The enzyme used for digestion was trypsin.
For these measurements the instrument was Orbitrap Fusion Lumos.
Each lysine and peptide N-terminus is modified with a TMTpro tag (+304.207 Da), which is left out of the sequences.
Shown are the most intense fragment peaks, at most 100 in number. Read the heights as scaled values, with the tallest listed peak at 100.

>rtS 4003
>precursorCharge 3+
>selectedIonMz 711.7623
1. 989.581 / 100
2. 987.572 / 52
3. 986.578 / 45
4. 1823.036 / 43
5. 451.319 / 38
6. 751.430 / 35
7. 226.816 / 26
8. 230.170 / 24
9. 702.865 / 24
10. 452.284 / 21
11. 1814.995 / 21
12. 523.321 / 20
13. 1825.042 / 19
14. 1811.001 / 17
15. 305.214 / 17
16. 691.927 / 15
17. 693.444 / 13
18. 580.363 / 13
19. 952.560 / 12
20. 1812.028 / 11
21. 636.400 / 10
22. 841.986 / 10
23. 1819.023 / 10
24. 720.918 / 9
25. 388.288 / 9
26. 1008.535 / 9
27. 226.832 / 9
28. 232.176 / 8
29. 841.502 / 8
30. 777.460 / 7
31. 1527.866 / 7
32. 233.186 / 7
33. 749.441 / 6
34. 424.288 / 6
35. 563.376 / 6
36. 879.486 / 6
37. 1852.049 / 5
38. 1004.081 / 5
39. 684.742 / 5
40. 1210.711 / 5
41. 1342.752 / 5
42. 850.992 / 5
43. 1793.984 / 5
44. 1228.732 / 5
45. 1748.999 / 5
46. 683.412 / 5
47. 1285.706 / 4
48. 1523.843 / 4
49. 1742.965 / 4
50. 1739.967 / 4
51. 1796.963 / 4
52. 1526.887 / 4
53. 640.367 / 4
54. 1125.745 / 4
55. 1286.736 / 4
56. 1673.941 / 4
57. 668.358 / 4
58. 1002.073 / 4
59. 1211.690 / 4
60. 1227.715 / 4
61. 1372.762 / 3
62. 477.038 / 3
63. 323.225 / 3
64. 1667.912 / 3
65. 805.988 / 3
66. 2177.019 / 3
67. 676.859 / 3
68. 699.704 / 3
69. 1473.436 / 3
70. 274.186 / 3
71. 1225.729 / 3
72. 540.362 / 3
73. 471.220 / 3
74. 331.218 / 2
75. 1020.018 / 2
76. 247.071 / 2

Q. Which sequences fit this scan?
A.
  FAIDQEKLEK, 99%

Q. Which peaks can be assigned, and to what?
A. 451.319 = y1, 580.363 = y2, 693.444 = y3, 1125.745 = y4, 563.376 = y4 2+, 691.927 = y6 2+, 749.441 = y7 2+, 805.988 = y8 2+, 841.502 = y9 2+, 452.284 = b1, 523.321 = b2, 636.400 = b3, 751.430 = b4, 879.486 = b5, 1008.535 = b6, 720.918 = b7 2+, 777.460 = b8 2+, 841.986 = b9 2+, 683.412 = y6-NH3 2+, 424.288 = a1, 305.214 = whole tag

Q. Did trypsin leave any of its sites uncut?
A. After K7; 1 in total.

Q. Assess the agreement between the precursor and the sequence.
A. Since the calculated m/z is 711.7627, the error works out to -0.6 ppm.

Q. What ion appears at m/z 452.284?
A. Assignment for m/z 452.284: b1, i.e. the first residue (F), charge 1+.